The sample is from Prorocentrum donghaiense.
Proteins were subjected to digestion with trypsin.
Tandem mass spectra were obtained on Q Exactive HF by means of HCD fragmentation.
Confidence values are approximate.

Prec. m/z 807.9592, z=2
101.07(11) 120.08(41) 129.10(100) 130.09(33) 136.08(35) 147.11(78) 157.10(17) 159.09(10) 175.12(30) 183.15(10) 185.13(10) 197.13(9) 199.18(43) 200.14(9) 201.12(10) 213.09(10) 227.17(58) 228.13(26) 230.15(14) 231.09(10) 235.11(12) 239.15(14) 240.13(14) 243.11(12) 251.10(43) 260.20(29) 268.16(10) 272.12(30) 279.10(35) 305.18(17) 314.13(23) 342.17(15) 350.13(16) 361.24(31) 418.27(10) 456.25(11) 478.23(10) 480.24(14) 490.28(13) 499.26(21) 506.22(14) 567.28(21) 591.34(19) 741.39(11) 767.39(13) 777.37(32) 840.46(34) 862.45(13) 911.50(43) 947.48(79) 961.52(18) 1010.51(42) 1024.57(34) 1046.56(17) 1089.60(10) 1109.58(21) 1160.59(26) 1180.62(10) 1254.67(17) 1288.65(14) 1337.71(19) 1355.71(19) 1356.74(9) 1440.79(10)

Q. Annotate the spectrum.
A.
- y1 +K, 147.11
- y2 +I, 260.20
- y3 +T, 361.24
- y4 +E, 490.28
- y5 +T, 591.34
- b4, 499.26
- b6 +EL, 741.39
- b7 +V, 840.46
- b8 +A, 911.50
- b8^2+, 456.25
- b9 +I, 1024.57
- b11 +TE, 1254.67
- b12 +T, 1355.71
- y1-18, 129.10
- y1-17, 130.09
- b2-17, 239.15
- b12-18, 1337.71
- imm. Q, 101.07

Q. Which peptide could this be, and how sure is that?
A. {"VRQDELVAITETIK": "99%"}

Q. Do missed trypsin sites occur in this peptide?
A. 1; cleavage was missed after R2.

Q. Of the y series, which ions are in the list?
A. y1, y2, y3, y4 and y5.